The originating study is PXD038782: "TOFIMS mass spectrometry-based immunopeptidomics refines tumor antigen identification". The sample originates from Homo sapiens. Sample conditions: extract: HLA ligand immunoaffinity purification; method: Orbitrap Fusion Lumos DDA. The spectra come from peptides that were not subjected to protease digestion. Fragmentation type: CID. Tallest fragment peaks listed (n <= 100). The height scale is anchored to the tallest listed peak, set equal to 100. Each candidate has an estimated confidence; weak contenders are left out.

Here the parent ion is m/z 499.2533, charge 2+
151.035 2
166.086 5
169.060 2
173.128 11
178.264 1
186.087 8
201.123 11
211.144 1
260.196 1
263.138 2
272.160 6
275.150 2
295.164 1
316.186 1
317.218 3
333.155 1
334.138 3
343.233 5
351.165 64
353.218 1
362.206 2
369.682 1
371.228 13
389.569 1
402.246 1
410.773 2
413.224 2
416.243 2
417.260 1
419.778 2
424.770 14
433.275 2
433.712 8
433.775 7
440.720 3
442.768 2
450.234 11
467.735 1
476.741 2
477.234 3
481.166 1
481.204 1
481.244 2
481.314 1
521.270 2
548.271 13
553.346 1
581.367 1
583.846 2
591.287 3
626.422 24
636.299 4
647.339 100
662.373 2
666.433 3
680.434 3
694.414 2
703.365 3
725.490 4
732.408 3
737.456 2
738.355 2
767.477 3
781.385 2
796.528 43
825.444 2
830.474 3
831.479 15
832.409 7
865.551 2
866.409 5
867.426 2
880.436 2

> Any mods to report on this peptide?
No, nothing to report.

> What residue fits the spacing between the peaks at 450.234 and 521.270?
The residue mass of alanine (A) is 71.037, which matches the gap of 71.036.

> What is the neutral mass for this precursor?
It is 996.492 Da, since (m/z − 1.00728) × 2 gives that value.

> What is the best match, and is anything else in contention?
VYVDAVGQF, confident, 99%

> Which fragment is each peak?
166.086 y1; 186.087 int GQ; 263.138 b2; 333.155 y3-18; 334.138 y3-17; 351.165 y3; 362.206 b3; 450.234 y4; 477.234 b4; 521.270 y5; 548.271 b5; 636.299 y6; 647.339 b6
Looks chimeric with: TVAVPLVGKL, charge 2, m/z 498.83; its peaks: 201.123 b2; 260.196 y2; 272.160 b3; 317.218 y3; 371.228 b4; 581.367 b6; 626.422 y6; 680.434 b7; 725.490 y7; 737.456 b8; 796.528 y8; 865.551 b9